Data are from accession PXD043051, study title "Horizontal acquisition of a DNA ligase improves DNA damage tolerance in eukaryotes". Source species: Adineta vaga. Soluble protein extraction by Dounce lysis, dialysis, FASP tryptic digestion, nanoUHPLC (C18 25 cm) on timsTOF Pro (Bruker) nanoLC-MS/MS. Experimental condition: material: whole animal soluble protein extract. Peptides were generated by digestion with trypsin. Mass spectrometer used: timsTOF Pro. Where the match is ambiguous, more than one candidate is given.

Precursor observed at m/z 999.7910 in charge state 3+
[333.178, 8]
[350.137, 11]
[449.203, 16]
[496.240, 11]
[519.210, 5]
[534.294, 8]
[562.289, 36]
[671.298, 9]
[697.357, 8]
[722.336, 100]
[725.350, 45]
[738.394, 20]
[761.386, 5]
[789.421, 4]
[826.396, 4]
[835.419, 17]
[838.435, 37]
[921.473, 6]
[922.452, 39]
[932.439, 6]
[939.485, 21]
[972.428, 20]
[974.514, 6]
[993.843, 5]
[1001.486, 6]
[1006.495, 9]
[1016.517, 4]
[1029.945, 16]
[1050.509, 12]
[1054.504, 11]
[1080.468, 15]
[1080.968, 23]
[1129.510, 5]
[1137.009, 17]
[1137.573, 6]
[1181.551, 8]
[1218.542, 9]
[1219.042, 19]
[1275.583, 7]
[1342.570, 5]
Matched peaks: y3 333.178 | y6 722.336 | y7 835.419 | y8 922.452 | y9 1050.509 | y10 1181.551 | y11^2+ 671.298 | y16^2+ 972.428 | y17^2+ 1029.945 | y18^2+ 1080.468 | y19^2+ 1137.009 | y20^2+ 1218.542 | b3 350.137 | b4 449.203 | b5 562.289 | b6 725.350 | b7 838.435 | b8 939.485 | b9 1054.504 | b8-H2O 921.473 | a5 534.294 | a6 697.357 | internal-P(ox)EFE 519.210 | y18^2+ M+1 1080.968 | y20^2+ M+1 1219.042
Interpretation: GYEVLYLTDPVDQYC(cam)MQSLP(ox)EFEGK - 0.99
Calculated mass: 2996.3460 Da
Mass error: +1.7 ppm
Intensity explained: 84%
Precursor neutral mass: 2996.351 Da
Order not shown by the fragments: G1-E3, P10-Y14, P20-F22, E23-K25